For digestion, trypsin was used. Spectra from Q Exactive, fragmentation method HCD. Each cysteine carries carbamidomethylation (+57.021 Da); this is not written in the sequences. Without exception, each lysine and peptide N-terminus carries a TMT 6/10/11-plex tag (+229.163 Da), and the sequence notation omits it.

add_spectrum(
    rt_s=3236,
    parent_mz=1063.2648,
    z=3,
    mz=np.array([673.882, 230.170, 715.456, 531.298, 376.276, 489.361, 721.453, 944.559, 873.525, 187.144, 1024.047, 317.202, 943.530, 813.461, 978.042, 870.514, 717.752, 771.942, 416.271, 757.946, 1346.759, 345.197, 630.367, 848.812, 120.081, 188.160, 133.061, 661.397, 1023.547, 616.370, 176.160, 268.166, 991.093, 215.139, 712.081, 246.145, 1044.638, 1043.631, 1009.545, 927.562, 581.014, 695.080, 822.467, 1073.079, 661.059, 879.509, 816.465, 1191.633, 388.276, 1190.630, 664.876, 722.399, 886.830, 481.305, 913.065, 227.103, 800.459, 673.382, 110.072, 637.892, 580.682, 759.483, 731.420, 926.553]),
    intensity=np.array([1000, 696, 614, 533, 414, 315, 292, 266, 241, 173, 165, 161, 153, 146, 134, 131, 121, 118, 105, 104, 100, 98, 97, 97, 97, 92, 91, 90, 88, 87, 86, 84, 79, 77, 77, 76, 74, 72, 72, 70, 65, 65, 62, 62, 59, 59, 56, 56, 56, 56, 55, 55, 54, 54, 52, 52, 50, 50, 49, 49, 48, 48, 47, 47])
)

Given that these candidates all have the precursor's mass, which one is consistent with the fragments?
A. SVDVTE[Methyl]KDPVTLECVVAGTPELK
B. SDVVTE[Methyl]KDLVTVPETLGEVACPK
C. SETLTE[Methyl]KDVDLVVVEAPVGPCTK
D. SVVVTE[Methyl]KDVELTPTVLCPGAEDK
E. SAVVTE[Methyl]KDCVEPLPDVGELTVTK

Select A (SVDVTE[Methyl]KDPVTLECVVAGTPELK).

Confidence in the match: high, 85%
Peak annotations: TL-28 internal at 187.14 | TL internal at 215.14 | PE internal at 227.10 | whole tag at 230.17 | b1 at 317.20 | y1 at 376.28 | a2 at 388.28 | b2 at 416.27 | y2 at 489.36 | b3 at 531.30 | b7^2 at 616.37 | b4 at 630.37 | b8-18^2 at 664.88 | b8^2 at 673.88 | y4 at 715.46 | b5 at 731.42 | b10^2 at 771.94 | b11-18^2 at 813.46 | b11^2 at 822.47 | y6 at 873.53 | y7-18 at 926.55 | b13^2 at 943.53 | y7 at 944.56 | b14^2 at 1023.55 | b14^2 13C at 1024.05 | y8 at 1043.63 | y8 13C at 1044.64 | b15^2 at 1073.08 | b8 at 1346.76